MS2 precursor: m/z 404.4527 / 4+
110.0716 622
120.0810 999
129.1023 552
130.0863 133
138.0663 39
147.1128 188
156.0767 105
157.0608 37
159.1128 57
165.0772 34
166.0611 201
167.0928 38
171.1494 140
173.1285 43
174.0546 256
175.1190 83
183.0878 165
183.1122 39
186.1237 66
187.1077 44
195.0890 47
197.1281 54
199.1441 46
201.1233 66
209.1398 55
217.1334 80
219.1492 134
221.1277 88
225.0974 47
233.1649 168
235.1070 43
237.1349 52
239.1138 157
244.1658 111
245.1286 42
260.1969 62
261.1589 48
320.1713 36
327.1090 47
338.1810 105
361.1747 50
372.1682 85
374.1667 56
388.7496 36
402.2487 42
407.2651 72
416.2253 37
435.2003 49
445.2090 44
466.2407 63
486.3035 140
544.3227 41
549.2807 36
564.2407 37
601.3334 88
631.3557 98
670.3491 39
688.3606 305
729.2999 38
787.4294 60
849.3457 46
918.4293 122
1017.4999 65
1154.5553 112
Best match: HW[+31.9898]PFEVVSDGGKPK
Reliability: 85%
Not ruled out: none
Precursor mass error: -1.3 ppm | Matched intensity: 46% | Bond coverage: 7 of 13 | Order taken from the database: H1-E5, G10-K12
Peak identities: 110.07 is Imm-H, 120.08 is Imm-F, 129.10 is y1-H2O, 130.09 is y1-NH3, 147.11 is y1, 244.17 is y2, 486.30 is y5, 601.33 is y6, 670.35 is y7-H2O, 688.36 is y7, 729.30 is b5, 787.43 is y8

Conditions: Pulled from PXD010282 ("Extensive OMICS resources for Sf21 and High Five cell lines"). The study covers Spodoptera frugiperda and Trichoplusia ni. Conditions of this sample: strain: Sf21; material: cells; extract: tryptic peptides, high pH reversed-phase prefractionated; method: MaxQuant Andromeda peak list, HCD FTMS. The proteins were cleaved with trypsin. Charge deconvolution was applied to those fragments whose charge was readable.